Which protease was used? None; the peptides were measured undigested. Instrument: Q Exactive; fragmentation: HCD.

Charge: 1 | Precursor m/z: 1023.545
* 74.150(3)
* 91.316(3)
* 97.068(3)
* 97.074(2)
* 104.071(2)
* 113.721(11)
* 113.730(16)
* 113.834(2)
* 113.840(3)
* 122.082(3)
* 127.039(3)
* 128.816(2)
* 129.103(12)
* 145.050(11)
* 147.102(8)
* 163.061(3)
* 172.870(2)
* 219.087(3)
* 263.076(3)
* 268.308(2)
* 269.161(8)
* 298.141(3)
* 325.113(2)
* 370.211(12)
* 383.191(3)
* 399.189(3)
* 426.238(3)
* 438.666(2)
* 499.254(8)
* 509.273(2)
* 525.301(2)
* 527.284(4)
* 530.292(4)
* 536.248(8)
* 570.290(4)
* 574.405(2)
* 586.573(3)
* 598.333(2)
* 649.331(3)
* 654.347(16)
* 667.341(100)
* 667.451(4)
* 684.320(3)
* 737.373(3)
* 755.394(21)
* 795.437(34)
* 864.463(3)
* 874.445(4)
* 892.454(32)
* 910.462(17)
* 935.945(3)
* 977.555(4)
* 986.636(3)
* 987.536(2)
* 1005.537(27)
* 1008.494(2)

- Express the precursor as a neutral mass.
  1022.538 Da, calculated as (m/z − 1.00728) × 1.

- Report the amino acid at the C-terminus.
  L/I (leucine or isoleucine).

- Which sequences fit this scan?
  VEKPAETHL (confident)

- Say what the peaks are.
  y6 at 667.34 | y7 at 795.44 | b8 at 892.45 | precursor-H2O at 1005.54 | b7 at 755.39 | b6 at 654.35 | y3 at 370.21 | y2 at 269.16 | y4 at 499.25 | internal PAETH at 536.25 | y5 at 570.29 | b8-H2O at 874.45 | internal PAET at 399.19 | y6-H2O at 649.33 | a8 at 864.46 | internal EKPA at 426.24 | internal PAE at 298.14 | b5 at 525.30

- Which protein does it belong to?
  DDRGK domain-containing protein 1 (DDRGK1, Q96HY6), residues 105 to 113.

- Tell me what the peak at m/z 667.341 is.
  Peak m/z 667.341 -> y6: the last 6 residues (PAETHL), charge 1+.

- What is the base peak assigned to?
  The peak at m/z 667.341 belongs to y6, i.e. the last 6 residues (PAETHL), charge 1+.